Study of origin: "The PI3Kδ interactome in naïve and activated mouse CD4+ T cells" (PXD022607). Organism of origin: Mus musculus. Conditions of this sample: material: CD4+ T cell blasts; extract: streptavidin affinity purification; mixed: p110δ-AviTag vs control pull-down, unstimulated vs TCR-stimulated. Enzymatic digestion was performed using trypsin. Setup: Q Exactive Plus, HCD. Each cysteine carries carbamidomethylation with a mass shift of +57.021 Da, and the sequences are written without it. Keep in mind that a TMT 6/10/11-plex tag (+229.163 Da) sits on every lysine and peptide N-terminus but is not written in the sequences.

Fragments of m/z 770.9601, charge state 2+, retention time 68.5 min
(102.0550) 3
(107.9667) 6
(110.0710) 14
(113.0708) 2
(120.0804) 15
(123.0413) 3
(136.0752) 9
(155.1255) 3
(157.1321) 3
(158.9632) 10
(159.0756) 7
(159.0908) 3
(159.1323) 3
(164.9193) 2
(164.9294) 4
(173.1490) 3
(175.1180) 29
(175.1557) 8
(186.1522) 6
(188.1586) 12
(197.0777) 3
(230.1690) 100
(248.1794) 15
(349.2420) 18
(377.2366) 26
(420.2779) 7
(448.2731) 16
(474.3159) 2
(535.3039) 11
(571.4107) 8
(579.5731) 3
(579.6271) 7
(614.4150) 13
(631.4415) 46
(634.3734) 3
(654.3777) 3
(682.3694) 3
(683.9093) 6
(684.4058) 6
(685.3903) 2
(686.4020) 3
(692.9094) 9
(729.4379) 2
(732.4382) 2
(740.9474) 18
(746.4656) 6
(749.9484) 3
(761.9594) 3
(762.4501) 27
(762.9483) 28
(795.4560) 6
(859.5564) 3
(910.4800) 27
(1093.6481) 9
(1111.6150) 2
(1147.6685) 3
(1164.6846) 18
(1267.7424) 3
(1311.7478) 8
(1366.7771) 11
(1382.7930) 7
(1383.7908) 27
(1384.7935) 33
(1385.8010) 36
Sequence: FASFIDKVR
Conf.: firm
Other possibilities: n/a
Modified residues: only the fixed ones; Theoretical neutral mass: 1539.9179 Da; Precursor mass error: -7.9 ppm; Intensity explained: 60%; Bonds covered: 8 of 8; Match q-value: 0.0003; Precursor neutral mass: 1539.906 Da
Assigned peaks: whole tag at 230.1690, y3 at 631.4415, y1 at 175.1180, precursor-NH3 2+ isotope at 762.9483, b6 at 910.4800, precursor-NH3 2+ at 762.4501, b1 at 377.2366, a1 at 349.2420, y8 at 1164.6846, b2 at 448.2731, imm F at 120.0804, y3-NH3 at 614.4150, b3 at 535.3039, y7 at 1093.6481, int(AS) at 159.0756, a2 at 420.2779, b8 2+ isotope at 684.4058, y4 at 746.4656, b5 at 795.4560, b8 2+ at 683.9093, b7 2+ at 634.3734, a4 at 654.3777, y5 at 859.5564, b4 at 682.3694, b7 at 1267.7424, y8-NH3 at 1147.6685, precursor-H2O 2+ at 761.9594, y4-NH3 at 729.4379